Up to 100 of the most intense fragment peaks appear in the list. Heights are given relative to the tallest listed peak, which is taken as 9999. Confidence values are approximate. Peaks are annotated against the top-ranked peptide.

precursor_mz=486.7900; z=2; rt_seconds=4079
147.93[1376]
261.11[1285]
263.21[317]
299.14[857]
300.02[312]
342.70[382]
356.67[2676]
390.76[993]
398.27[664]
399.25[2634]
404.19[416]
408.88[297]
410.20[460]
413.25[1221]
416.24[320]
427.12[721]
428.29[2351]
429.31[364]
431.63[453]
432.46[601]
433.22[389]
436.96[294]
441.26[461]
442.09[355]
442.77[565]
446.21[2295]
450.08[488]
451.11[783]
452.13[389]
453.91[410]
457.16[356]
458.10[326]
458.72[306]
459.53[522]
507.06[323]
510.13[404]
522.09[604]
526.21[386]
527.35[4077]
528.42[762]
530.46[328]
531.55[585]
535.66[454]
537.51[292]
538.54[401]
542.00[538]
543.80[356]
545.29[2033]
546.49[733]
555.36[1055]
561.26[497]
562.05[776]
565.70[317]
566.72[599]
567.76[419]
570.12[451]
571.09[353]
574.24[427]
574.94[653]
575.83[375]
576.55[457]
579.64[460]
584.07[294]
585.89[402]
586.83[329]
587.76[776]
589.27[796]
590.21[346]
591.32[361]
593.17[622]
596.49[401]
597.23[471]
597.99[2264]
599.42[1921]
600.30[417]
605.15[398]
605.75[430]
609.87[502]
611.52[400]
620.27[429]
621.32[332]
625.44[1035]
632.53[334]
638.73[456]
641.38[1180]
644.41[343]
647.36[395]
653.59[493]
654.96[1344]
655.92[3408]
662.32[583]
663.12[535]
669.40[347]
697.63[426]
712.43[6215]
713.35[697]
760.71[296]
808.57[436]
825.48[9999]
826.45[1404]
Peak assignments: y1+ at 147.93; y2+ at 261.11; y4+ at 446.21; y5+ at 545.29; y6+ at 644.41; b4+ at 428.29; b5+ at 527.35; b6+ at 641.38; b7+ at 712.43; b7++ at 356.67; b8+ at 825.48; b8++ at 413.25; b4+ M+1 at 429.31; b5+ M+1 at 528.42; b7+ M+1 at 713.35
Interpretation: KSLVVNALE
Match confidence: 99%
Monoisotopic mass: 971.5651 Da
Share of listed intensity explained: 42%
Bonds covered: 6 of 8
Protein match: Actin cytoskeleton-regulatory complex protein pan1 (pan1, Q10172)
Position in protein: 1008-1016

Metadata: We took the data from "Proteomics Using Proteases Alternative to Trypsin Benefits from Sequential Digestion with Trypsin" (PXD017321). Taxon: Schizosaccharomyces pombe OY26. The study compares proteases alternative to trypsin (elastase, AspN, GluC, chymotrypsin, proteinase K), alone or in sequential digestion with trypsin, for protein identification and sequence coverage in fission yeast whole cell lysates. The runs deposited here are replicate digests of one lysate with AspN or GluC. Experimental condition: strain: oy26; material: whole cell lysate; extract: in-gel digest with GluC. The peptides come from proteins digested with Glu-C. The instrument was LTQ Orbitrap Elite, and the fragmentation method was CID. The fragment scans are low resolution (about ±0.5 m/z).